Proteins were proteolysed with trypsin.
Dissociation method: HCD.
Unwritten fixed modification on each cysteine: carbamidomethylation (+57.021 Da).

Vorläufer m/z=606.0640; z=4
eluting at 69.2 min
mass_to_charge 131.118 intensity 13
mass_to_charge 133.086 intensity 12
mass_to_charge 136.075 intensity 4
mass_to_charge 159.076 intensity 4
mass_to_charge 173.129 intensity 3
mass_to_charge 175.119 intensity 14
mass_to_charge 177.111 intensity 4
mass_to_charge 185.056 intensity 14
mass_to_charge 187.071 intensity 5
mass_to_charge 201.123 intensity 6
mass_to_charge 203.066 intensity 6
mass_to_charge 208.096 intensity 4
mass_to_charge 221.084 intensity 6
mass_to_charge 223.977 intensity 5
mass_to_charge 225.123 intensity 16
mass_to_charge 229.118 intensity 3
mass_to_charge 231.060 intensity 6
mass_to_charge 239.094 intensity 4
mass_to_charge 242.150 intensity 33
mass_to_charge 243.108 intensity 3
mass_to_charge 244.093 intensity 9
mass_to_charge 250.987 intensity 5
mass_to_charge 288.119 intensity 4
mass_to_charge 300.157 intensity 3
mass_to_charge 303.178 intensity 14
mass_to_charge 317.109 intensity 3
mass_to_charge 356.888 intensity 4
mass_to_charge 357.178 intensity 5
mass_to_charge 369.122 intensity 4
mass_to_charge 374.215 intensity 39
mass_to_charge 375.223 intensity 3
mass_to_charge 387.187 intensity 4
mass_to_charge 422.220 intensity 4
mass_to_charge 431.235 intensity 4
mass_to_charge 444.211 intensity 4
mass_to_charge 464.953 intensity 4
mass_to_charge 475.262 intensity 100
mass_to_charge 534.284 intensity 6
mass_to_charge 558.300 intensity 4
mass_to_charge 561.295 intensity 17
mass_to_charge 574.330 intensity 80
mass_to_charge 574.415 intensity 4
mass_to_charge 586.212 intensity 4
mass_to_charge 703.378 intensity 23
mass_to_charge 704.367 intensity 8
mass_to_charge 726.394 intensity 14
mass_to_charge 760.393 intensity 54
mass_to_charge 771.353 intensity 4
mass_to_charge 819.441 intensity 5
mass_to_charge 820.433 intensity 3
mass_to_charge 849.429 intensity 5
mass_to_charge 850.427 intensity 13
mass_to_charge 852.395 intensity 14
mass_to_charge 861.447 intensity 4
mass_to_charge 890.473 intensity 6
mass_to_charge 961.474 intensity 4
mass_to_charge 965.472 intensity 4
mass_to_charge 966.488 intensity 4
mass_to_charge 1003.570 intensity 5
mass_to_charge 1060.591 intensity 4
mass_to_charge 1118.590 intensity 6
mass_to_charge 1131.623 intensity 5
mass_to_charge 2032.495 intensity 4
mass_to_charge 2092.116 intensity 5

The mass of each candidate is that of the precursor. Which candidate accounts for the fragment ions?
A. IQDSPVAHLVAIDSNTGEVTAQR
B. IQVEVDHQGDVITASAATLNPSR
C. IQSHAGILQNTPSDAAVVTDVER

A, peptide IQDSPVAHLVAIDSNTGEVTAQR.

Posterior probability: 99%
Peak annotations: 159.076 [int. TG], 173.129 [int. VT-CO], 175.119 [y1], 185.056 [int. DS-H2O], 187.071 [int. GE], 201.123 [int. VT], 203.066 [int. DS], 225.123 [b2-NH3], 229.118 [int. ID], 242.150 [b2], 244.093 [int. QD], 288.119 [int. TGE], 300.157 [int. AID], 303.178 [y2], 317.109 [int. DSN], 357.178 [b3], 374.215 [y3], 387.187 [int. AIDS], 422.220 [y8-H2O++], 444.211 [b4], 475.262 [y4], 574.330 [y5], 703.378 [y6], 760.393 [y7], 861.447 [y8], 965.472 [b19-NH3++], 1060.591 [b10], 1131.623 [b11]